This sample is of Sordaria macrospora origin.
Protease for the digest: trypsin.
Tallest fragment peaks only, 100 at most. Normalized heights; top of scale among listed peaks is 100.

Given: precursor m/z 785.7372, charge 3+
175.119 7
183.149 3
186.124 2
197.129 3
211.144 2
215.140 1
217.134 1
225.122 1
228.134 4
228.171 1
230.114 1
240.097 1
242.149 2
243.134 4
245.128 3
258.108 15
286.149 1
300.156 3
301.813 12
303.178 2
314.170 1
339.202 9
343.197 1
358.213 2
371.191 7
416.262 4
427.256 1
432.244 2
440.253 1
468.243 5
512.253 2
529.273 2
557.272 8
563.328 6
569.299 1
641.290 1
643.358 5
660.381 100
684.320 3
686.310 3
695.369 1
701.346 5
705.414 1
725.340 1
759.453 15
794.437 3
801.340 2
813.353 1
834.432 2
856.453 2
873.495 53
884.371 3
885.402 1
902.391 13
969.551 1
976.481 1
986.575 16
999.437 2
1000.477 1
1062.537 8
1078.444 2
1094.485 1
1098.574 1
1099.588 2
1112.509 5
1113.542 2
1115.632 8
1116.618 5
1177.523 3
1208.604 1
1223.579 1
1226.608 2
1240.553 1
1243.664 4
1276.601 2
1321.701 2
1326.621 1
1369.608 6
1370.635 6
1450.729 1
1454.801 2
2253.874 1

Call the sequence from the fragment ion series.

For precursor m/z 785.7372 and charge 3+: neutral mass 2354.190 Da.

y ions in order from the C-terminus, measured from water plus a proton (19.018):
y1 175.119: +156.101 = R
y2 303.178: +128.059 = Q
y3 416.262: +113.084 = L/I
y4 563.328: +147.066 = F
y5 660.381: +97.053 = P
y6 759.453: +99.072 = V
y7 873.495: +114.042 = N
y8 986.575: +113.080 = L/I
y9 1115.632: +129.057 = E
Mass difference, last y ion to MH+: 1239.57 = unidentified residues

b series, reading in from the N-terminus, initial value a proton (1.007):
b 258.108: +257.101 = tentatively A + W, or C(+57.02) + P, or E + Q, order unknown
b 371.191: +113.083 = L/I
b 557.272: +186.081 = W
b 686.310: +129.038 = E
b 801.340: +115.030 = D
b 902.391: +101.051 = T
b 999.437: +97.046 = P
b 1112.509: +113.072 = L/I
b 1369.608: +257.099 = tentatively A + W, or C(+57.02) + P, or E + Q, order unknown

b 1112.509 plus y 1115.632 differs from the neutral mass plus two protons by 128.06 = Q

Sequence with mass gaps: <gap 257.101>LWEDTPLQELNVPFLQR. Each L may be isoleucine.

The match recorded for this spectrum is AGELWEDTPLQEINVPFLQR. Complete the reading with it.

AGE weighs 257.101, for the gap of 257.101.
Whole peptide: calculated 2354.191 Da, measured 2354.190.

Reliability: 99%
Annotation:
- y1, 175.119
- internal PL-CO, 183.149
- internal VP, 197.129
- internal PL, 211.144
- internal EL-CO, 215.140
- internal PF-CO, 217.134
- internal EL-H2O, 225.122
- internal IN, 228.134
- a3, 230.114
- b3-H2O, 240.097
- internal LQ, 242.149
- internal EL, 243.134
- internal PF, 245.128
- b3, 258.108
- y2-NH3, 286.149
- internal GEL, 300.156
- y2, 303.178
- internal PLQ, 339.202
- a4, 343.197
- internal PFL, 358.213
- b4, 371.191
- y3, 416.262
- internal PLQE, 468.243
- a5, 529.273
- b5, 557.272
- y4, 563.328
- y5-NH3, 643.358
- y5, 660.381
- b6, 686.310
- internal PLQEIN, 695.369
- y6, 759.453
- b7, 801.340
- y7-NH3, 856.453
- y7, 873.495
- b8-H2O, 884.371
- b8, 902.391
- y8-NH3, 969.551
- y8, 986.575
- b9, 999.437
- y9-NH3, 1098.574
- y9-NH3 13C, 1099.588
- b10, 1112.509
- y9, 1115.632
- y10, 1243.664
- b12, 1369.608